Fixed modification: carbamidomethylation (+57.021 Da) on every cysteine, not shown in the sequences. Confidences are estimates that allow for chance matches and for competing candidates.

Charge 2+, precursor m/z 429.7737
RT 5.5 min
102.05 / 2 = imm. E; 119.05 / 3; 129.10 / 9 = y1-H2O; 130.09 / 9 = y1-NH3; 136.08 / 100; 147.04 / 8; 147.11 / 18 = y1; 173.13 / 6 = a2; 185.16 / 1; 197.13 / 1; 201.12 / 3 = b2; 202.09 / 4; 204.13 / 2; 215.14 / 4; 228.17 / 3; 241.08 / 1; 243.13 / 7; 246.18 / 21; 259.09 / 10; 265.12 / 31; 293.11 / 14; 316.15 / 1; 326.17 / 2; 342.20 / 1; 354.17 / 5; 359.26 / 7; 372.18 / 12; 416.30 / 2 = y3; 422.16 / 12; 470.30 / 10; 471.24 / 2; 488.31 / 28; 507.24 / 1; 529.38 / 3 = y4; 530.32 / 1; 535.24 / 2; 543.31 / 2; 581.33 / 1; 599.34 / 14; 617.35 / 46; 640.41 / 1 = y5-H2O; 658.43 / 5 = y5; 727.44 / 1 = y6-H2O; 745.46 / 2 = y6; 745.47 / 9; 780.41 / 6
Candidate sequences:
1. LSELLRK [low]
2. LSEILRK [low]
3. LSELIRK [very low]
These differ only by I and L, which have the same mass.

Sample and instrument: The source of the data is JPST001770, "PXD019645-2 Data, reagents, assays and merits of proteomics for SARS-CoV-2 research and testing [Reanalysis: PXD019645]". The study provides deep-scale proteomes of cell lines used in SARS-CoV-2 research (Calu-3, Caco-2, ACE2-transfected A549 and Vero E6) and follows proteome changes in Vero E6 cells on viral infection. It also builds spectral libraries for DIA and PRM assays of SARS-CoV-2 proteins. Cleaved with trypsin. For these measurements the instrument was Orbitrap Fusion Lumos.